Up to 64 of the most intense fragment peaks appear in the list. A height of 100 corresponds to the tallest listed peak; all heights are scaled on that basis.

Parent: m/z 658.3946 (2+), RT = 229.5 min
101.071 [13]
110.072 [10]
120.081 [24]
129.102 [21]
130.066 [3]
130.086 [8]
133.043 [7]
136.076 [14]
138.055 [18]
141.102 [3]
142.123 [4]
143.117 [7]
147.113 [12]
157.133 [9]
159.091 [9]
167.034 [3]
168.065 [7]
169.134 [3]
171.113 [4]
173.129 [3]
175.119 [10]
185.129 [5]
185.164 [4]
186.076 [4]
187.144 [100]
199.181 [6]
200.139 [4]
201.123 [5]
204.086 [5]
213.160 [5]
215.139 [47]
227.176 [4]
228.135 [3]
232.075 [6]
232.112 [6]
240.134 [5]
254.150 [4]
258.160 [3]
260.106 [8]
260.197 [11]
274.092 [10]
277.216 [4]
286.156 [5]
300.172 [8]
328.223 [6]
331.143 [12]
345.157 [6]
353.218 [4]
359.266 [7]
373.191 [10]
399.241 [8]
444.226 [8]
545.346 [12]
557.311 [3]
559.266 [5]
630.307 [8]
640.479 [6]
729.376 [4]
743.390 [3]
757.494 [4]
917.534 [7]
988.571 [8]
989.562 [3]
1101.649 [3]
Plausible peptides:
#1 TLLAC(cam)VLWVLK	99%
Mods: carbamidomethylation on C5
Calculated mass: 1314.7734 Da
Source protein: Dedicator of cytokinesis protein 6 (DOCK6, Q96HP0)
Position in protein: 1252-1262
Residues the ladder does not order: T1-L2, V6-L7
Fragment annotation: a2 = 187.14, b2 = 215.14, y1-18 = 129.10, y4 = 545.35, y1 = 147.11, internal AC(cam)V = 331.14, y2 = 260.20, internal C(cam)VL = 373.19, internal LA-28 = 157.13, W immonium = 159.09, internal C(cam)V = 260.11, internal VLW = 399.24, y1-17 = 130.09, internal LW = 300.17, y8 = 988.57, internal LAC(cam)V = 444.23, y3 = 359.27, y7 = 917.53, C(cam) immonium = 133.04, b3 = 328.22, internal AC(cam) = 232.08, internal LAC(cam) = 345.16, internal LL-28 = 199.18, internal C(cam)V-28 = 232.11, internal LA = 185.13, internal C(cam)VLW = 559.27, internal VL = 213.16, internal WV = 286.16, internal VL-28 = 185.16, internal LL = 227.18, y6 = 757.49, internal WV-28 = 258.16, y9 = 1101.65

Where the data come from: Species: Homo sapiens. Sample conditions: strain: HUVEC (primary human umbilical vein endothelial cells); material: endothelial cells; treatment: interleukin 1-beta; extract: cytoplasmic fraction; method: Q Exactive, data-dependent acquisition, label-free. Proteolytic enzyme: trypsin. MS2 fragmentation method: HCD.